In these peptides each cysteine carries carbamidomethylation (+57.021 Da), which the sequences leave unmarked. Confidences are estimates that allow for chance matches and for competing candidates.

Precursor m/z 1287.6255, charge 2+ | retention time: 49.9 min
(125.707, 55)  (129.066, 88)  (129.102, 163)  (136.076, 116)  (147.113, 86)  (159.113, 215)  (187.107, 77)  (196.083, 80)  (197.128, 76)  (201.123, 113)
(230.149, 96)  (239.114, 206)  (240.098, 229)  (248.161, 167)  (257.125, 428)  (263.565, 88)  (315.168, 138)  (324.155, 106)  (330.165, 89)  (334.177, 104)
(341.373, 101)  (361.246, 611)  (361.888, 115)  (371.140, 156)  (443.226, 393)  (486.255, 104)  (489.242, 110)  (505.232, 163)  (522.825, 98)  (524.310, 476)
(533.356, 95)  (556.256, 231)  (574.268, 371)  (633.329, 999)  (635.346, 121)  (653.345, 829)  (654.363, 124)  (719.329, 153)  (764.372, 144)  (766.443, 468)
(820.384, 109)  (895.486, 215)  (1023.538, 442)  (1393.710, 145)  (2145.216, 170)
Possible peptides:
- SVQQMYTTNQEQLQEIEYLTK (confidence 0.99)
Mods: none | Chemical formula: C111H176N28O40S | Calculated mass: 2573.2319 Da | Precursor mass error: +1.8 ppm | Share of listed intensity explained: 61% | Bonds covered: 13 of 20 | Species: Homo sapiens | Residues whose order the peaks leave open: S1-V2, Y6-Q10, E11-L13
Interpreted peaks: 653.345: y5; 361.246: y3; 524.310: y4; 766.443: y6; 1023.538: y8; 257.125: internal-QQ; 443.226: b4; 574.268: b5; 556.256: b5-H2O; 895.486: y7; 159.113: a2; 248.161: y2; 129.102: y1-H2O; 719.329: b6-H2O; 1393.710: y11; 315.168: b3; 635.346: y5-H2O; 136.076: imm. Y; 230.149: y2-H2O; 147.113: y1; 187.107: b2

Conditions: Sample origin: Homo sapiens. The experiment used HCD for fragmentation.